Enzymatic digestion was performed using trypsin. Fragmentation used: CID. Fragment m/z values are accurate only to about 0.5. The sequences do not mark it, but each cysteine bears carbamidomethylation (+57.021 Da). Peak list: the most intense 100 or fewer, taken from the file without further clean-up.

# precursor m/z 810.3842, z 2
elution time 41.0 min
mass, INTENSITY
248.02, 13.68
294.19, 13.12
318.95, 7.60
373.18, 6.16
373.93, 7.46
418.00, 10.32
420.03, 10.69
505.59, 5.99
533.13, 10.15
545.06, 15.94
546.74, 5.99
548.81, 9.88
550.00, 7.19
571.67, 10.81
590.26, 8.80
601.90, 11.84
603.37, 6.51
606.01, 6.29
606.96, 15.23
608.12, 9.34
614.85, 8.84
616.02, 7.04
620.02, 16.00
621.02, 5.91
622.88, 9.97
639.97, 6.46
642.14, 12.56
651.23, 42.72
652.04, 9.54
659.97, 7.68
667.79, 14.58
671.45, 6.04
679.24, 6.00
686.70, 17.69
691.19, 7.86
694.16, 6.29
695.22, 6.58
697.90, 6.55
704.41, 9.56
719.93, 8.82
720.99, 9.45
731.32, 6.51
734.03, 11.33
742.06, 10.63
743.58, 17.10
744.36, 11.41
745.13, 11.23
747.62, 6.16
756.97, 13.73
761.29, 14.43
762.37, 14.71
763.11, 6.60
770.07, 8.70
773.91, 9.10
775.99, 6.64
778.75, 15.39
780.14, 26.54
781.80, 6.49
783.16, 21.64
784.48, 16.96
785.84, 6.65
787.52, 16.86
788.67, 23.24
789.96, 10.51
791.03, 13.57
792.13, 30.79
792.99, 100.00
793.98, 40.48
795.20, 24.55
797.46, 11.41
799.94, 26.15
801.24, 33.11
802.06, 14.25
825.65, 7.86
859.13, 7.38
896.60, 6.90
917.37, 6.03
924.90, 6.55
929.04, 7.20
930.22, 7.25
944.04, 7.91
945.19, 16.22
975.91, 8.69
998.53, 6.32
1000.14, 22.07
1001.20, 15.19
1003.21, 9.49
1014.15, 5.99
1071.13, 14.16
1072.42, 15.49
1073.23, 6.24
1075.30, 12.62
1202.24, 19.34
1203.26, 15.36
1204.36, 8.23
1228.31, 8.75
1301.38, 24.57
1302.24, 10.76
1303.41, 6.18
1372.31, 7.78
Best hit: KLESSPSEAAAMVAND
Estimated probability: 0.99
Other candidates: -
Modifications: none
Chemical formula: C66H110N18O27S
Calculated mass: 1618.7509 Da
Mass error: +1.8 ppm
Intensity explained: 22%
Assignments:
- 651.23: b13²⁺
- 801.24: parent-H2O²⁺
- 1301.38: b13
- 1000.14: b10
- 1202.24: b12
- 620.02: y6
- 545.06: b5
- 1203.26: b12 M+1
- 1001.20: b10 M+1
- 1075.30: y11
- 642.14: b6
- 1302.24: b13 M+1
- 418.00: y4
- 691.19: y7
- 1372.31: b14
- 318.95: y3
- 621.02: y6 M+1